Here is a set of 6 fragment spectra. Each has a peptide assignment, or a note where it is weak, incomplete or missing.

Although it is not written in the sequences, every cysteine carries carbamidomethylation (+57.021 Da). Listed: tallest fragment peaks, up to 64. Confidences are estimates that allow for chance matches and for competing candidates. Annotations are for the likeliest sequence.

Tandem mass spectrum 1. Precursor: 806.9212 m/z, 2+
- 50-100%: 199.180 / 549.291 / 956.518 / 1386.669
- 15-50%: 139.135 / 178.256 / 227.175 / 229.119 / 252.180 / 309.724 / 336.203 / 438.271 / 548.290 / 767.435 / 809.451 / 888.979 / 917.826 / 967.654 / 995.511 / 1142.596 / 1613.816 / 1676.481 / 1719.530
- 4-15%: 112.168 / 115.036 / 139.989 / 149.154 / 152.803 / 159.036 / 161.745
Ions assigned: y2 +PK(+8.01) at 252.180, y7 at 809.451, y8 +F at 956.518, y9 +W at 1142.596, y11 +DE at 1386.669, b2 +LL at 227.175, a2 at 199.180, WFTL internal at 548.290
Proposed peptide: LLDEWFTLDEVPK(+8.01) (0.90)
Calculated monoisotopic mass: 1611.8276 Da
Cleavages seen: 5 of 12
Protein's organism: Homo sapiens

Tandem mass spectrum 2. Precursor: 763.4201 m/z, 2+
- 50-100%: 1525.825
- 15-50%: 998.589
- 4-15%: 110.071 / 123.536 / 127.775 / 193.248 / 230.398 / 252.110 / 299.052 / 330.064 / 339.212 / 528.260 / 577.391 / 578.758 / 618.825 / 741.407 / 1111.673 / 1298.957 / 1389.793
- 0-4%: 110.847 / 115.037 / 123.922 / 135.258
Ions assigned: y8 at 998.589, y9 +L at 1111.673, b2 +HN at 252.110, b4 +YL at 528.260, p at 1525.825, immonium H at 110.071
Proposed peptide: HNYLPFIMELLK(+8.01) (0.80)

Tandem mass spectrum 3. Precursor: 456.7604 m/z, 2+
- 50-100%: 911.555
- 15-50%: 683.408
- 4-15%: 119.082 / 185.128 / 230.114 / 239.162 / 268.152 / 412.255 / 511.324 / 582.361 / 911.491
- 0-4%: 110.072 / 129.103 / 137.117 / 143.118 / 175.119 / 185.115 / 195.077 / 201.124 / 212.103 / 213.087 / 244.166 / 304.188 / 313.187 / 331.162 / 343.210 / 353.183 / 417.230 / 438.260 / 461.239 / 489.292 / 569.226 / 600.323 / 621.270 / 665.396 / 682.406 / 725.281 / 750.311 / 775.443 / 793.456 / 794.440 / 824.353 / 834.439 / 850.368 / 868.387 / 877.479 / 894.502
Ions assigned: y1 +R(+10.01) at 185.128, y2 +Q at 313.187, y3 +V at 412.255, y4 +V at 511.324, y5 +A at 582.361, y6 +T at 683.408, b2 +TQ at 230.114, b3 +T at 331.162, y6-H2O at 665.396, y7-H2O at 793.456, y7-NH3 at 794.440, b2-H2O at 212.103, b2-NH3 at 213.087
Proposed peptide: TQTAVVQR(+10.01) (0.99)
Calculated monoisotopic mass: 911.5064 Da
Cleavages seen: 6 of 7
Protein's organism: Homo sapiens

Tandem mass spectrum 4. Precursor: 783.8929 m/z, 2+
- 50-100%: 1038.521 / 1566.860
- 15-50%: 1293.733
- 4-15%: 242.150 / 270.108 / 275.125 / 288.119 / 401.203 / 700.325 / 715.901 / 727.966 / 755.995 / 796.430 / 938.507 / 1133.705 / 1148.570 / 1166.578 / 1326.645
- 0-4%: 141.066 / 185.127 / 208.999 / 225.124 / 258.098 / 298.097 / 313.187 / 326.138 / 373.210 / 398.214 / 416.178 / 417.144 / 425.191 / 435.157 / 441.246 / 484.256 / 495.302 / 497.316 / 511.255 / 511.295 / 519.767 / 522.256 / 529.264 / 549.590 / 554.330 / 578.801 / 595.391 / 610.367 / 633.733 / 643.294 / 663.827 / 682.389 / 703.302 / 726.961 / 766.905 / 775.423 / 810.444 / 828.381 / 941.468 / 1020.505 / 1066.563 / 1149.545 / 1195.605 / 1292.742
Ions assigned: y1 +R(+10.01) at 185.127, y6 at 700.325, y7 +Q at 828.381, y8 +L at 941.468, y9 +P at 1038.521, y9^2+ at 519.767, y10 +Q at 1166.578, b3 +ASE at 288.119, b4 +I at 401.203, b5 +Q at 529.264, y9-H2O at 1020.505, y10-H2O at 1148.570, y10-NH3 at 1149.545, b2-H2O at 141.066, b3-H2O at 270.108, b5-H2O at 511.255, a4 at 373.210
Proposed peptide: ASEIQPLQGTNENR(+10.01) (0.99)
Calculated monoisotopic mass: 1565.7673 Da
Cleavages seen: 7 of 13
Protein's organism: Homo sapiens

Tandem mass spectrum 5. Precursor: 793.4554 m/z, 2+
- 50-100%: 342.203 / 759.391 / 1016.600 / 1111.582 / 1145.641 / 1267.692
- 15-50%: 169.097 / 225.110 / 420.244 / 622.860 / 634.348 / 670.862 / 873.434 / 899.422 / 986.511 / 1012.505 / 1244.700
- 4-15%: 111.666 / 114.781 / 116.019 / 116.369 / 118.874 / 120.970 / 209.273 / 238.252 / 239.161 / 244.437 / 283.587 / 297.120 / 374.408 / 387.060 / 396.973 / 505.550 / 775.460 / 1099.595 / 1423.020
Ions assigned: y3 +HQK(+8.01) at 420.244, y6 +EIL at 775.460, y9 +GLA at 1016.600, y10 +E at 1145.641, y11 +V at 1244.700, y11^2+ at 622.860, b3 +DLL at 342.203
Proposed peptide: DLLVEGLAEILHQK(+8.01) (0.85)
Calculated monoisotopic mass: 1584.8967 Da
Cleavages seen: 5 of 13
Protein's organism: Homo sapiens

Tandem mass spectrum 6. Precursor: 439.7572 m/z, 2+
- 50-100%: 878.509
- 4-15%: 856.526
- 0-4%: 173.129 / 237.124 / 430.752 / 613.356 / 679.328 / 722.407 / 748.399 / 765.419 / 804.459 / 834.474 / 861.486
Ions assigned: y7 at 765.419, y7-NH3 at 748.399, p-H2O^2+ at 430.752, p at 878.509
Proposed peptide: LASR(+10.01)AQGR(+10.01) (0.60)

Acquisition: The sample analysed here came from Homo sapiens. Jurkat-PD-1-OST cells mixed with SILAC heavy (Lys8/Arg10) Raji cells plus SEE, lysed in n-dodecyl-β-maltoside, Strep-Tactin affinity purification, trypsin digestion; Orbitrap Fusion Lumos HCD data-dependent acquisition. Protease: trypsin. Which instrument? Orbitrap Fusion Lumos. The peak lists were processed by MaxQuant, which moves fragments of known charge to their 1+ m/z.